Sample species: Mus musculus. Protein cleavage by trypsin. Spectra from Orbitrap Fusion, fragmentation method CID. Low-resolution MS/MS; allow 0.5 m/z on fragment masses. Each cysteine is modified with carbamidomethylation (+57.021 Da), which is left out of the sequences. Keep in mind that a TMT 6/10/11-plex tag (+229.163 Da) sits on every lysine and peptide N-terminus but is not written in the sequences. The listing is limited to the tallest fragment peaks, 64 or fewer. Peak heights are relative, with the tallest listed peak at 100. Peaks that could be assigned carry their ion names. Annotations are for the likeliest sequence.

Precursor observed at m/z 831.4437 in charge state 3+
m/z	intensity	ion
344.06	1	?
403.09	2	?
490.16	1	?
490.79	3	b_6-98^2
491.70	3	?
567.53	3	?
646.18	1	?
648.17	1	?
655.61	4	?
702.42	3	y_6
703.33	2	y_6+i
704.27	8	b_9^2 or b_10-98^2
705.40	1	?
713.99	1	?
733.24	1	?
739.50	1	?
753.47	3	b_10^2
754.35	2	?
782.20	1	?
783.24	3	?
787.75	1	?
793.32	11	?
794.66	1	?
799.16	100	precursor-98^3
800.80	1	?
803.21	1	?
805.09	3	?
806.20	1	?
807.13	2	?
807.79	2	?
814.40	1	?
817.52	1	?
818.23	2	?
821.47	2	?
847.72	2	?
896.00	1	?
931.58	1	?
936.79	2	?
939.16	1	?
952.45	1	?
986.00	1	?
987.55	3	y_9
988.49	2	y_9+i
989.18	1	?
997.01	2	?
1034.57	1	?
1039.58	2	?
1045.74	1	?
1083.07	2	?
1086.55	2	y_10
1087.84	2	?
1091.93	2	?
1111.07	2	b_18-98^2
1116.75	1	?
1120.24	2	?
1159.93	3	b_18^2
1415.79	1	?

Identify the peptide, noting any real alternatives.
- VKPAGS[+79.9663]VNDVGLDALDLDR | 99%

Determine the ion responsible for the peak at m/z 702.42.
m/z 702.42 is identified as y_6, representing the last 6 residues (ALDLDR), charge 1+.

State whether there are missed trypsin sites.
Count: 0.

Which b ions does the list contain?
b10 and b18.

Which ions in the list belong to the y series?
y6, y9 and y10.